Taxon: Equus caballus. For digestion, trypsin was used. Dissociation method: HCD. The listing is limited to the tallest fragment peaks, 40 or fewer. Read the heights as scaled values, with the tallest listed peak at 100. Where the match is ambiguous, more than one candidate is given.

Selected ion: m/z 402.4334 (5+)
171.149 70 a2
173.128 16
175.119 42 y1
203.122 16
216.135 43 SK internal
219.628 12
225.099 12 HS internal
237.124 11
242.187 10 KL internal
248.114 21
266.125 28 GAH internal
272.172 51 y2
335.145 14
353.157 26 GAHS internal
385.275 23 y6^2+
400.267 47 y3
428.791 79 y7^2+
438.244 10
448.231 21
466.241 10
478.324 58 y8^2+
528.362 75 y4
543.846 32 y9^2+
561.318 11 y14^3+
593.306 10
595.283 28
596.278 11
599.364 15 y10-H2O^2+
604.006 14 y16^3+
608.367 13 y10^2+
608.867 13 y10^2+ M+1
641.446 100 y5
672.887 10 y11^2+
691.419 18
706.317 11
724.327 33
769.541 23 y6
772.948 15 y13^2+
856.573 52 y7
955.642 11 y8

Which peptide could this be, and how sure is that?
VVGAHSLEEMVSKLKKPR (secure)

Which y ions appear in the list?
y1, y2, y3, y4, y5, y6, y7, y8, y9, y10, y11, y13, y14 and y16.

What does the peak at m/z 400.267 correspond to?
The peak at m/z 400.267 is the ion y3, which here means the last 3 residues (KPR), charge 1+.